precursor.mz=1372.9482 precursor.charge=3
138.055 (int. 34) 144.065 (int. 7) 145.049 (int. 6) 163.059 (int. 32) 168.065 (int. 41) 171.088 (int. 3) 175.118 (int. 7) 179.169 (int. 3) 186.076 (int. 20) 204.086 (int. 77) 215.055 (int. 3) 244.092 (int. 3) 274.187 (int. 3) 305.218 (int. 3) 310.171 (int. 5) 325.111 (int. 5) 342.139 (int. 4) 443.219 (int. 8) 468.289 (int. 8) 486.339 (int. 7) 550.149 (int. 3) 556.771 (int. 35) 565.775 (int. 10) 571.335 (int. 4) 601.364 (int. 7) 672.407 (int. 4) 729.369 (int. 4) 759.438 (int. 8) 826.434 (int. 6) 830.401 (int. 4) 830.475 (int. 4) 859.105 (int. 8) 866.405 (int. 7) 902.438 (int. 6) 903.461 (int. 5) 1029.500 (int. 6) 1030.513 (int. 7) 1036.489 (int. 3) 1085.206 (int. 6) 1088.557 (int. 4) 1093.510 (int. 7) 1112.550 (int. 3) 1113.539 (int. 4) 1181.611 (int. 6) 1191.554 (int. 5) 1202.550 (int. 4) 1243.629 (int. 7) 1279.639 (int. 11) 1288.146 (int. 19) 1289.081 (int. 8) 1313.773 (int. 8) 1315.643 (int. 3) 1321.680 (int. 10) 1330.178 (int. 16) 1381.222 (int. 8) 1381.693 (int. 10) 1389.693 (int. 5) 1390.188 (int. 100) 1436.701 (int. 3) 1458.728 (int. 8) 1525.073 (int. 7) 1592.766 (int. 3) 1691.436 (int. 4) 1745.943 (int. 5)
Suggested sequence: (tmtpro)-YTC(cam)TAQTIVDN(HexNAc2Hex7)SSASADLVVR as its M+1 isotope, probability 90%
Mods: a TMTpro tag on the N-terminus, carbamidomethylation on C3 and an N-glycan of composition HexNAc2Hex7 on N11
Molecular formula: C160[13C]7H276N30[15N]2O84S
Monoisotopic mass: 4114.8205 Da
Share of listed intensity explained: 55%
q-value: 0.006
Protein: Contactin-1 (CNTN1, Q12860)
Residues: 581-601
Ions assigned: Y1++ 13C (1390.188), oxonium HexNAc (204.086), oxonium HexNAc-2H2O (168.065), oxonium HexNAc fragment (138.055), oxonium HexNAc-H2O (186.076), Y0++ (1288.146), Y0+++ (859.105), y7 (759.438), y1 (175.118), y4 (486.339), b8 (1243.629), y5 (601.364), oxonium HexNAc fragment (144.065), b6 (1029.500), Y1++ (1389.693), b4 (830.401), y8 (830.475), y6 (672.407), y13-NH3 (1315.643), b7-H2O (1112.550), y2 (274.187)

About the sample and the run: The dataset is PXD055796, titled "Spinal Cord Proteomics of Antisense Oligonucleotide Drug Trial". The material is from Homo sapiens. Sample details: run type: fraction series; material: spinal cord tissue; extract: high-pH reversed-phase peptide fraction; fraction: 60. Protein digestion was performed with trypsin. The measurements used Orbitrap Astral as the mass spectrometer and HCD for fragmentation.